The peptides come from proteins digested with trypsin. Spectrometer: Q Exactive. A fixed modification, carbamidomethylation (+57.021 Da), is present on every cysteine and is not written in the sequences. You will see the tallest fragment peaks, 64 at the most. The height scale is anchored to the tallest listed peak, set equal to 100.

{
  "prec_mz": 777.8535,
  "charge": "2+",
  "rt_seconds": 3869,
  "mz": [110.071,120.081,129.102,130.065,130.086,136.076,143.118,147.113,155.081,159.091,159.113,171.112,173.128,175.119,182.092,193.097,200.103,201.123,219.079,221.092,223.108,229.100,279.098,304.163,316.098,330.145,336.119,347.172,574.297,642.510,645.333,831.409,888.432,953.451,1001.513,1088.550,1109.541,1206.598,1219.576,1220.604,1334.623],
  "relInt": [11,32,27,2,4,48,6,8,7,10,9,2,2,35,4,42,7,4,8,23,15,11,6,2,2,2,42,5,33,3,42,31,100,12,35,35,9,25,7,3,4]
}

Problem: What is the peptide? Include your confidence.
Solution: GYDMSLGWAGNVER
Est. probability: 99%

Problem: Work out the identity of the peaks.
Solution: {"888.432": "y8", "136.076": "imm(Y)", "193.097": "a2", "336.119": "b3", "645.333": "y6", "175.119": "y1", "1001.513": "y9", "1088.550": "y10", "574.297": "y5", "831.409": "y7", "221.092": "b2", "159.091": "imm(W)", "219.079": "MS internal", "1219.576": "y11", "143.118": "LG-CO internal", "279.098": "YD internal", "201.123": "SL internal", "1334.623": "y12", "171.112": "LG internal", "304.163": "y2", "173.128": "SL-CO internal"}

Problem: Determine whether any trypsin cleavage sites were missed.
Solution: Zero.

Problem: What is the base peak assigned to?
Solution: It is y8 at m/z 888.432: the last 8 residues (GWAGNVER), charge 1+.

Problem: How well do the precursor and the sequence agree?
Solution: The m/z calculates to 777.8539, so the error is -0.5 ppm.